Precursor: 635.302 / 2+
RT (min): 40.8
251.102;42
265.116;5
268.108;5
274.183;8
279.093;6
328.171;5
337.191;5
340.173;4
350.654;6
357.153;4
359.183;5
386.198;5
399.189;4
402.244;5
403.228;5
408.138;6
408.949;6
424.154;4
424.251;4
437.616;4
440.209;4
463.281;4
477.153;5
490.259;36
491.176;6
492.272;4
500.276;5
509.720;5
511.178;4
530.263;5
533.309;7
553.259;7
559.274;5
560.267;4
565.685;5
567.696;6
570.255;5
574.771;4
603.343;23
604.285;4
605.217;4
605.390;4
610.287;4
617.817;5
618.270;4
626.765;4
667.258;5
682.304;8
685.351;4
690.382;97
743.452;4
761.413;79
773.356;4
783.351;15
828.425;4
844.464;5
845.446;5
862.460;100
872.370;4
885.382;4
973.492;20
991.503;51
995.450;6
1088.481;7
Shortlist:
#1 DYETASLSEVR	99%
Mods: none | Monoisotopic mass: 1268.5885 Da | Intensity explained: 67% | Cleavages seen: 8 of 10 | Source protein: Alpha-actinin-4 isoform X5 (LOC106580854, A0A1S3NRI9) | Protein positions: 431-441 | Neutral mass: 1268.589 Da | Stretches of unproven order: D1-Y2, V10-R11
Peak annotations: {"251.102": "a2", "274.183": "y2", "279.093": "b2", "386.198": "y3-17", "403.228": "y3", "408.138": "b3", "490.259": "y4", "491.176": "b4-18", "603.343": "y5", "667.258": "b6", "690.382": "y6", "761.413": "y7", "862.460": "y8", "973.492": "y9-18", "991.503": "y9"}

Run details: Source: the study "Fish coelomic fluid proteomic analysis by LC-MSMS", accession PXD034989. Proteins were subjected to digestion with trypsin. Instrument for these spectra: timsTOF Pro.